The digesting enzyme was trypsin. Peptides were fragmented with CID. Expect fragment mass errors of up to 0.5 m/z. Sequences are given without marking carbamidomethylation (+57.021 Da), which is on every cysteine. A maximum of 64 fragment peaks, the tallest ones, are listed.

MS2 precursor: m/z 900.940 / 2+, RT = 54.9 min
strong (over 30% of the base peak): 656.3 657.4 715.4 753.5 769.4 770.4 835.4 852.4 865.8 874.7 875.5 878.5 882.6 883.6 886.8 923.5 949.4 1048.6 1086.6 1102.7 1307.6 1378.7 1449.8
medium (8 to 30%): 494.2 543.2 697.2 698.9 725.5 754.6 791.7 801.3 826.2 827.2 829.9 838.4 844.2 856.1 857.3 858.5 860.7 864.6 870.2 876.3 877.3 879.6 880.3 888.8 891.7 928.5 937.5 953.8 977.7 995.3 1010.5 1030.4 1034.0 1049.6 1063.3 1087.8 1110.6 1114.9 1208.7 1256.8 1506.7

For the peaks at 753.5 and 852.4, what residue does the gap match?
A difference of 98.9 is observed; it matches valine (V), residue mass 99.1.

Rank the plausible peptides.
VTPSCGLYAVCVAAGYL (prob. 0.99)

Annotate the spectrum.
y5 at 494.2, y7 at 753.5, y8 at 852.4, y9 at 923.5, y10 at 1086.6, y12 at 1256.8, b7 at 715.4, b8 at 878.5, b9 at 949.4, b10 at 1048.6, b11 at 1208.7, b12 at 1307.6, b13 at 1378.7, b14 at 1449.8, b15 at 1506.7, y7 isotope at 754.6, b8 isotope at 879.6, b10 isotope at 1049.6, y10 isotope at 1087.8

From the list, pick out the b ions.
b7, b8, b9, b10, b11, b12, b13, b14 and b15.

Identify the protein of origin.
Sporulation delaying protein C (sdpC, O34344), residues 137 to 153.